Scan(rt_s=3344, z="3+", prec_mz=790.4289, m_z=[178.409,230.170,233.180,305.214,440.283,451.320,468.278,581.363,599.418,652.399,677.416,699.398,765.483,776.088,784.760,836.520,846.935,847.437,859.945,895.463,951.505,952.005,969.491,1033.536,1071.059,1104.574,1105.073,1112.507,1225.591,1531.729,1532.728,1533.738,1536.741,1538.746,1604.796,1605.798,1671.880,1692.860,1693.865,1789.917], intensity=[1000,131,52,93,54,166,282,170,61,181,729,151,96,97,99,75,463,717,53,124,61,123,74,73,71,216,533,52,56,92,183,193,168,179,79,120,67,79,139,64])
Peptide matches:
1. (+304.21)-YIAIASTTVETTDPEK(+304.21) with a sodium ion in place of a proton (+21.982 Da); the site is not settled (confidence 0.90)
From protein: Rab GDP dissociation inhibitor alpha (GDI1, P31150) | Species: Homo sapiens
Assignments:
451.320  y1
677.416  y3
1604.796  y12
951.505  y15++
468.278  b1
581.363  b2
652.399  b3
765.483  b4
836.520  b5
1692.860  b13
1789.917  b14
440.283  a1
784.760  precursor-NH3+++
305.214  tag ion
952.005  y15++ 13C
1605.798  y12 13C
1693.865  b13 13C

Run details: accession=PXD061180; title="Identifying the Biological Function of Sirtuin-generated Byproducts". Sample organism: Homo sapiens. The sample: strain: HCT116; material: cell lysate; extract: soluble fraction after 48-58 °C heat gradient; multiplexed treatments: water control, O-acetyl-ADP-ribose, ADP-ribose, nicotinamide, NAD, AMP (1 mM each). Peptides were produced with trypsin as the protease. Instrument and fragmentation method: Orbitrap Fusion Lumos, HCD.